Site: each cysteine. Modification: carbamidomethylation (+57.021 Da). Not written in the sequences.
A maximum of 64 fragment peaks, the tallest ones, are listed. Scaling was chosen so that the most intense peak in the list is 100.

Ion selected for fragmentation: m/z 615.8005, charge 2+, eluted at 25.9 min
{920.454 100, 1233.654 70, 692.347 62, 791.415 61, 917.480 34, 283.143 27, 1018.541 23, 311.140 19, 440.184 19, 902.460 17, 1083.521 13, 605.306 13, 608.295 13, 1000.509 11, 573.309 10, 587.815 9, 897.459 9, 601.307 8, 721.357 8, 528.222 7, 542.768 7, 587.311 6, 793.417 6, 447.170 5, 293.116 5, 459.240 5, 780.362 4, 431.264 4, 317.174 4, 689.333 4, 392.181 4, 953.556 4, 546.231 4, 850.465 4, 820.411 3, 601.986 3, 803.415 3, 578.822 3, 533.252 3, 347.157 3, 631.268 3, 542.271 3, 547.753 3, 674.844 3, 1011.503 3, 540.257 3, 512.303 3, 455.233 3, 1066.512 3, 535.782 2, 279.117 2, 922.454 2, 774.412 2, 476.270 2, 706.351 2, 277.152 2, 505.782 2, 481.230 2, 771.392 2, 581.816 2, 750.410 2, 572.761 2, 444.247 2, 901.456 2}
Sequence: FYEVSETEVK [very strong, 99%]
Elemental formula: C56H83N11O20
Error: +3.9 ppm
Share of listed intensity explained: 54%
Bonds covered: 6 of 9
Species: Flavobacterium johnsoniae
Explained peaks:
  476.270 y4
  605.306 y5
  692.347 y6
  791.415 y7
  920.454 y8
  1083.521 y9
  542.271 y9^2
  311.140 b2
  440.184 b3
  459.240 y4-17
  587.311 y5-18
  902.460 y8-18
  1066.512 y9-17
  533.252 y9-18^2
  283.143 a2
  293.116 int(YE)
  392.181 int(YEV)
  447.170 int(SETE)

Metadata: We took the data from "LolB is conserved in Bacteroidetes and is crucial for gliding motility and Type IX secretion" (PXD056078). Source organism: Flavobacterium johnsoniae. Protease: trypsin. Measurements were performed with timsTOF Pro as the instrument.